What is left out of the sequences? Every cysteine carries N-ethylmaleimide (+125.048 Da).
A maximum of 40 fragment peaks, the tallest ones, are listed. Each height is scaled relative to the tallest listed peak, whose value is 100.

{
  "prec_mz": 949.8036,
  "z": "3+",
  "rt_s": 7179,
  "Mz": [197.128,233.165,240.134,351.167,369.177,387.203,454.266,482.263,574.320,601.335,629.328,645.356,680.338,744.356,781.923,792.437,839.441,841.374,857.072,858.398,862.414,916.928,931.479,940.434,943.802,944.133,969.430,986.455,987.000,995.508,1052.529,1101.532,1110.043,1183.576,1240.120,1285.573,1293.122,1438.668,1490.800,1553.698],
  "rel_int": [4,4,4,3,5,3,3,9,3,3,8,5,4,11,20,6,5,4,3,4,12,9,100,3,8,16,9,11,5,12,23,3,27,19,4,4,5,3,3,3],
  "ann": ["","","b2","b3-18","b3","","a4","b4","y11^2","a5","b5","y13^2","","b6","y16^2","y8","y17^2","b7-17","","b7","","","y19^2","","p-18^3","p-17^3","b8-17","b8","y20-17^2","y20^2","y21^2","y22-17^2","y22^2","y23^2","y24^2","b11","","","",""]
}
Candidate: [Gln->pyro-Glu]-QKELFDNQPSDSSVAAQARPPAPAPSR
Confidence: fairly high, 90%
Mods: cyclisation to pyroglutamate on the N-terminus
Calculated monoisotopic mass: 2846.3947 Da
Error: -2.0 ppm
Share of listed intensity explained: 86%
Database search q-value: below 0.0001
Protein match: Anillin (scra, Q9V4P1)
Residues: 489-515
Organism: Drosophila melanogaster
Precursor neutral mass: 2846.389 Da

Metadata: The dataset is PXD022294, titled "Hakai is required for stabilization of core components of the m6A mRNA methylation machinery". Sampled organism(s): Drosophila melanogaster. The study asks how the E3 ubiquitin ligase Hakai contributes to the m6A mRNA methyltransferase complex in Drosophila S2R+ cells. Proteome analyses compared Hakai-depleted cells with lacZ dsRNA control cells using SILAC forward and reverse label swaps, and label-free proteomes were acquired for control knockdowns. The sample: strain: S2R+; material: cells; genotype: control knockdown (lacZ dsRNA). Enzyme used for proteolysis: trypsin. Instrument used: Q Exactive Plus. Fragmentation used: HCD.